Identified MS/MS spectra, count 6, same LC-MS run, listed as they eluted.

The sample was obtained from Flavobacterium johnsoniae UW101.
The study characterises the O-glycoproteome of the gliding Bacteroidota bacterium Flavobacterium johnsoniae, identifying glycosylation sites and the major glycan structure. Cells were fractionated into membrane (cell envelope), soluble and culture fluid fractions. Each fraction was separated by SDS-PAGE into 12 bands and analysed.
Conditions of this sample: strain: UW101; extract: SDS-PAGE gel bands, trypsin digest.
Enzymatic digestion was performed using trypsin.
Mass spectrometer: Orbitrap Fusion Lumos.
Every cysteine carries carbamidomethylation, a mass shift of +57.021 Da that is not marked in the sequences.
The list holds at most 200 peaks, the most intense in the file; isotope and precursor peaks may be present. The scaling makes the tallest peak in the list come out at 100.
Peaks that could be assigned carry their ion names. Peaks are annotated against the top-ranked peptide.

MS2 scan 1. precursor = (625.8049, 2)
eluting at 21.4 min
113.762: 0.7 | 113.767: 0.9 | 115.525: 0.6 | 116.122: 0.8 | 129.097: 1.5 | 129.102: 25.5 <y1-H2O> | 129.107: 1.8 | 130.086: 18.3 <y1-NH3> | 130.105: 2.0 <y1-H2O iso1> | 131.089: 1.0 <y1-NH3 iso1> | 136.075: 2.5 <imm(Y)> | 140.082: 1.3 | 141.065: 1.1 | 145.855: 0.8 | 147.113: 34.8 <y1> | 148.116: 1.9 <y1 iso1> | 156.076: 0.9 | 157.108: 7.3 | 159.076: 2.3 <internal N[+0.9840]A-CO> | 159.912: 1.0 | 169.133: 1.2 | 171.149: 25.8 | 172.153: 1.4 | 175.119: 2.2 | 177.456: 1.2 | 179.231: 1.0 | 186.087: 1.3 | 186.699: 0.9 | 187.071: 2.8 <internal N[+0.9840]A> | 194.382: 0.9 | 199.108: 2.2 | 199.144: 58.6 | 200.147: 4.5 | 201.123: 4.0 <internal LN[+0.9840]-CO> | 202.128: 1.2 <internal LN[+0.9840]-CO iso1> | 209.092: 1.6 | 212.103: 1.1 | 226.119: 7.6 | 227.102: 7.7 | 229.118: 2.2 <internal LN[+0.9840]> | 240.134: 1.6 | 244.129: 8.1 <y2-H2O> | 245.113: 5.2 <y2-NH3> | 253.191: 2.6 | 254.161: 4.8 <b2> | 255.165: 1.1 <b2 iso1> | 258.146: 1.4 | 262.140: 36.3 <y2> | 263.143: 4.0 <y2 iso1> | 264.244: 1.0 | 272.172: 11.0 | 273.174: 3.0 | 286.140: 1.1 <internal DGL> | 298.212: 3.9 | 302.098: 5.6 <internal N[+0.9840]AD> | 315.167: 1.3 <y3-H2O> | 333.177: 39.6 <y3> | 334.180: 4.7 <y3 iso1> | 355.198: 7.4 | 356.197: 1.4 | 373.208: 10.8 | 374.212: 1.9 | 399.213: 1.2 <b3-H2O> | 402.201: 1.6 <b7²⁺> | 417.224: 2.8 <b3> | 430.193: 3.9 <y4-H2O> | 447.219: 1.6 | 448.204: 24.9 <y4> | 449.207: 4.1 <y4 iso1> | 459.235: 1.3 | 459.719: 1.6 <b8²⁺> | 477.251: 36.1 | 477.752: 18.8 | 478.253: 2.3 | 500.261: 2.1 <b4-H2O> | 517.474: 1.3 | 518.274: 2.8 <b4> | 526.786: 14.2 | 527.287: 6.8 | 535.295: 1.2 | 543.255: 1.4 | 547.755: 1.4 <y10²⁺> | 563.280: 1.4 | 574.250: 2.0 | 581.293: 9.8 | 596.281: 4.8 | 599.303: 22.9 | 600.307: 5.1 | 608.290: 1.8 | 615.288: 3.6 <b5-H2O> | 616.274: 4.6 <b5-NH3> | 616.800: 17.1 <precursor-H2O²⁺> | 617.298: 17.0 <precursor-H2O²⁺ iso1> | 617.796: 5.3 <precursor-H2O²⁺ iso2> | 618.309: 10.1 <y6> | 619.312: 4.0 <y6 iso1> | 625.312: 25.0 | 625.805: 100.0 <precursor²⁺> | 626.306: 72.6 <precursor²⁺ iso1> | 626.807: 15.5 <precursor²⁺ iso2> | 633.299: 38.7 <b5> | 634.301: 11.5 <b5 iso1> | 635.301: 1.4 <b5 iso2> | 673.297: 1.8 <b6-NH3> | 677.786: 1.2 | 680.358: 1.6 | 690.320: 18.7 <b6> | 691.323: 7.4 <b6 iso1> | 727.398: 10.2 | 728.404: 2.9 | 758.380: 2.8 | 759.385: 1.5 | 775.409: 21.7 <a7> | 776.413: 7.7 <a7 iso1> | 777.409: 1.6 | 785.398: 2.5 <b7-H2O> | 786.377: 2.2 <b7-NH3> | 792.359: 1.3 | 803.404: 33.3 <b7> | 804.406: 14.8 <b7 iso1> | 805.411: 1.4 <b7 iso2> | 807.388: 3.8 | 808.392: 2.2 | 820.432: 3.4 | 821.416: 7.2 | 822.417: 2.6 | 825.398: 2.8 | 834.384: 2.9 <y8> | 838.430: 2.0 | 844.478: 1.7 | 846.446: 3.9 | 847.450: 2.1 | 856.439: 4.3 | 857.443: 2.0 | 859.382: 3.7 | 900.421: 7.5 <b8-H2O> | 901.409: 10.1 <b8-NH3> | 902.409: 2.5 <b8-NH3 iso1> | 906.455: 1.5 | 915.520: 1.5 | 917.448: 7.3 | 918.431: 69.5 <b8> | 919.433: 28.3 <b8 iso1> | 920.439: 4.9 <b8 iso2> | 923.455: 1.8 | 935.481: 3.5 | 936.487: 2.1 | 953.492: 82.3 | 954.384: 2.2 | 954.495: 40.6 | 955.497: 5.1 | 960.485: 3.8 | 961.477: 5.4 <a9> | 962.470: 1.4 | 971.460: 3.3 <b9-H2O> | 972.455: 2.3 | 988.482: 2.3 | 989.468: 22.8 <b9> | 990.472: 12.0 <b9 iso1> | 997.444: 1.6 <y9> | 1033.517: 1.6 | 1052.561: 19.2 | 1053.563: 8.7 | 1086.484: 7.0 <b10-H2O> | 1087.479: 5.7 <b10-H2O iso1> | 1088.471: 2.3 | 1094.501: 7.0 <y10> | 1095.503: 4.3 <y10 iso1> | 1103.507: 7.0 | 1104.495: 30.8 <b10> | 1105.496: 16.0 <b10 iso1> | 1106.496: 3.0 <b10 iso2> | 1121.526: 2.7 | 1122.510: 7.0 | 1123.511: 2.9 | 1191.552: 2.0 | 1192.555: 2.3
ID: RPYTDGLN[+0.9840]ADK, 0.99
Species: Flavobacterium johnsoniae

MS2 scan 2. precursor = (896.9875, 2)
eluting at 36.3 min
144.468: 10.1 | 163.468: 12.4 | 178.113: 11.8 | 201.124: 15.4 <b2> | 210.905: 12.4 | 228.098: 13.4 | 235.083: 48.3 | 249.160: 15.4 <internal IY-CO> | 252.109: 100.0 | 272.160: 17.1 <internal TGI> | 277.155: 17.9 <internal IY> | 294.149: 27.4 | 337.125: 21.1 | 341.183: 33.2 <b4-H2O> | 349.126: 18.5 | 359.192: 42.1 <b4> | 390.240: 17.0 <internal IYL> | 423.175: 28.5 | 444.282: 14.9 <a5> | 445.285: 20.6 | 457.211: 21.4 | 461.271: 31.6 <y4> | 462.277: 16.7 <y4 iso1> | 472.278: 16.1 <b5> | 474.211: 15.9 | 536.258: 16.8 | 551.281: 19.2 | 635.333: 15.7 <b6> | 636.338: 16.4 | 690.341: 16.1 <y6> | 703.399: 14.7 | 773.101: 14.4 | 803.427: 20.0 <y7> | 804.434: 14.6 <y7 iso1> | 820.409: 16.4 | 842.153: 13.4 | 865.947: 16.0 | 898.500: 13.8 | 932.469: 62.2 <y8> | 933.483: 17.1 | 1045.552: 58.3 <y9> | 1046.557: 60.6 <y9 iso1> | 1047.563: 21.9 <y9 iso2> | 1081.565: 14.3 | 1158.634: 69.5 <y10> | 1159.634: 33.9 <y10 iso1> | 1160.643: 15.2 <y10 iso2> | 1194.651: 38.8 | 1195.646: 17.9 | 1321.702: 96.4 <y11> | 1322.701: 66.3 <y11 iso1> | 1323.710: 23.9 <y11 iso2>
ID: LSTGIYLIELNN[+0.9840]GKEK, 0.95
Species: Flavobacterium johnsoniae

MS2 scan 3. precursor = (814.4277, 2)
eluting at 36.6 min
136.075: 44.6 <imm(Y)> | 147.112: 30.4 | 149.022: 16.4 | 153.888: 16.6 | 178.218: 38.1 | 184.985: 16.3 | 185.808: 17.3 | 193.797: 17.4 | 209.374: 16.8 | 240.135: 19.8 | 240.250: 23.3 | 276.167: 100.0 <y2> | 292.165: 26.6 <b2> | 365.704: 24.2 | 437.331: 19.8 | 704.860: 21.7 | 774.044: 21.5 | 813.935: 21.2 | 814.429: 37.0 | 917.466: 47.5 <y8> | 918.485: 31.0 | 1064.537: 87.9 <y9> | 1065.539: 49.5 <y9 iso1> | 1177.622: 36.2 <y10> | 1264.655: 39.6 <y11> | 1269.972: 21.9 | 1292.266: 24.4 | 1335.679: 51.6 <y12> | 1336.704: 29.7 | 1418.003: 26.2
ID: KYASLFAELNVDTR via the M+1 peak, 0.90
Species: Flavobacterium johnsoniae

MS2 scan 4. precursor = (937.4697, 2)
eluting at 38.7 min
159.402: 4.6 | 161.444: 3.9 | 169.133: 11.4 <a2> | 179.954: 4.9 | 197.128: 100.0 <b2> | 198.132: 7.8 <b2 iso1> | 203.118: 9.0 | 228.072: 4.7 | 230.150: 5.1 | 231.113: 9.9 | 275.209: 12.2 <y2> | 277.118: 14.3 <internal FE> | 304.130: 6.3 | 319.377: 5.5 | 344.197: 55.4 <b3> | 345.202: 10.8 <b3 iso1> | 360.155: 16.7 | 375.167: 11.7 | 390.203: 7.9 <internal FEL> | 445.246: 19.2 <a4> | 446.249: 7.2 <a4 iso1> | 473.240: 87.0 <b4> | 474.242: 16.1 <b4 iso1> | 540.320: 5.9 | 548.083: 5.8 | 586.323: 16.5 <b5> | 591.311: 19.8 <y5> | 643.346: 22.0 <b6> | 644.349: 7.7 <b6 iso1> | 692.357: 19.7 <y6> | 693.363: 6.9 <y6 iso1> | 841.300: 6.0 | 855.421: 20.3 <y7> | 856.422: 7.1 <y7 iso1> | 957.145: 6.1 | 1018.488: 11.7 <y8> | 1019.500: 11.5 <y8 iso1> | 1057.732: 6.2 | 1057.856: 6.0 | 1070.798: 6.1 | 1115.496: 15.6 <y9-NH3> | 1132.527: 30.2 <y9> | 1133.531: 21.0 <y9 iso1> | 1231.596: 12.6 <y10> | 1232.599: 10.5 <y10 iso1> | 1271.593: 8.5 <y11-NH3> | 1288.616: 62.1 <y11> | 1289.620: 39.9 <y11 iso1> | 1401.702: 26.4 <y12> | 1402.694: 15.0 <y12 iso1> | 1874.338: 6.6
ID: [+26.0157]-IGFELGVNYYTSNDKK, 0.90
Species: Flavobacterium johnsoniae

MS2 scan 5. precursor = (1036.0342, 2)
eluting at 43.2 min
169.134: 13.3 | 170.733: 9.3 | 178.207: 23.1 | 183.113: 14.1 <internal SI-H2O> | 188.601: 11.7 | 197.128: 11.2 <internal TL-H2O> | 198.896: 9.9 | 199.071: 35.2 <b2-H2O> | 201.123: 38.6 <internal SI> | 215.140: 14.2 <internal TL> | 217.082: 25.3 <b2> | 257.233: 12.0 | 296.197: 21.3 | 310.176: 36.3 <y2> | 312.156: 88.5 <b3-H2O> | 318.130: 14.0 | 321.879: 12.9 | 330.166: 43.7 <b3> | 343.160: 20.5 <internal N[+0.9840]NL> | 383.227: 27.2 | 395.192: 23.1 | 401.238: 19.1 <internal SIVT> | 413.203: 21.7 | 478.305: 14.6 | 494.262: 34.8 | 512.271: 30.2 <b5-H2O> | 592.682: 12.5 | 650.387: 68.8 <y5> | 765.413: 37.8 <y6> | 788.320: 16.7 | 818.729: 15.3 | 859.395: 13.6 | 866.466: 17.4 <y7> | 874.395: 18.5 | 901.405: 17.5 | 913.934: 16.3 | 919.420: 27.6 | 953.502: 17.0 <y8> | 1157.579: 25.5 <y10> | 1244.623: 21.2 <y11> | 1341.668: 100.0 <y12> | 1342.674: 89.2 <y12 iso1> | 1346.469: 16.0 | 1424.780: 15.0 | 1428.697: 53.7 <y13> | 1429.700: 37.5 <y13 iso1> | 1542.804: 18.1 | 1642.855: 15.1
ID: ESIVTLSPSGFSTN[+0.9840]NLIYK, 0.95
Species: Flavobacterium johnsoniae

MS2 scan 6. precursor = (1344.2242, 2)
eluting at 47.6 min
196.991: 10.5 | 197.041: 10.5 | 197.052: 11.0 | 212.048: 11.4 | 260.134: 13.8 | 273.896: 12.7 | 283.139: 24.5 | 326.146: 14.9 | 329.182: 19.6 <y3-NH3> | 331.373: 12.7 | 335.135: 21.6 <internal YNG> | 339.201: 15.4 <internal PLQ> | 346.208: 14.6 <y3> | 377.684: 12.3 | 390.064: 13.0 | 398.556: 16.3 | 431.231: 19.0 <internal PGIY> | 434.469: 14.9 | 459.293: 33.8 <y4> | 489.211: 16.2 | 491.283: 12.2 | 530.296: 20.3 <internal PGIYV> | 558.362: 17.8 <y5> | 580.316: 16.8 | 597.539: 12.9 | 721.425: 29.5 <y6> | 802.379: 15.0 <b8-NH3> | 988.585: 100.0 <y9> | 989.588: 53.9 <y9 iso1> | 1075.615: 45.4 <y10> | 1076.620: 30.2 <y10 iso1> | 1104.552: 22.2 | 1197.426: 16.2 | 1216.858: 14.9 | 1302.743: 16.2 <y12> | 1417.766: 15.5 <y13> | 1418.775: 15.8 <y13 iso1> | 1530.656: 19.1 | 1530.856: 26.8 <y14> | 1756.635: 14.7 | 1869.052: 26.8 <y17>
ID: TVYNGGLNPLQLDNLSPGIYVIQAK, 0.90
Species: Flavobacterium johnsoniae | Termini: one end was not made by the enzyme